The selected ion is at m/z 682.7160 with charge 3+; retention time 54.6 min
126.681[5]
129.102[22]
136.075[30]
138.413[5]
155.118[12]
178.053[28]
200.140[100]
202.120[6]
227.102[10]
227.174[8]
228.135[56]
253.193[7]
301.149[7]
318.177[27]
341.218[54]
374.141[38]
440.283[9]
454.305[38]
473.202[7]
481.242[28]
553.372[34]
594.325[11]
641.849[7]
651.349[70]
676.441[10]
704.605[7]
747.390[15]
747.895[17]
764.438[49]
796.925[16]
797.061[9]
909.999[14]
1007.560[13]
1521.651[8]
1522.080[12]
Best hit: NILIVPEM(ox)IGSVIGIYNGK
Confidence: 98%
Mods: oxidation on M8; Chemical formula: C93H156N22O27S; Error: +1.5 ppm; Backbone bonds with an ion: 10 of 18; Taxon: Dictyostelium discoideum; Measured neutral mass: 2045.126 Da; Residues the ladder does not order: N1-I2, P6-I9, G10-V12, N17-K19
Annotated peaks:
129.102 y1-H2O
136.075 imm(Y)
200.140 a2
227.102 internal PE
227.174 internal IL
228.135 b2
301.149 y3-NH3
318.177 y3
341.218 b3
374.141 internal PEM(ox)
454.305 b4
481.242 y4
553.372 b5
594.325 y5
651.349 y6
747.390 y14^2
747.895 y14^2 isotope
764.438 y7
796.925 y15^2
909.999 y17^2
1007.560 y10

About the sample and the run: Sample from Dictyostelium discoideum. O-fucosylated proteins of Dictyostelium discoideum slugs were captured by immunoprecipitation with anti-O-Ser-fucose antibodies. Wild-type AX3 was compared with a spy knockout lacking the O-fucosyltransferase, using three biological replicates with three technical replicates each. The sample: strain: AX3; genotype: wild type; treatment: immunoprecipitation with anti-O-Ser-fucose antibody; extract: anti-FOS immunoprecipitate. Digestion protease: trypsin. Setup: Q Exactive Plus, HCD.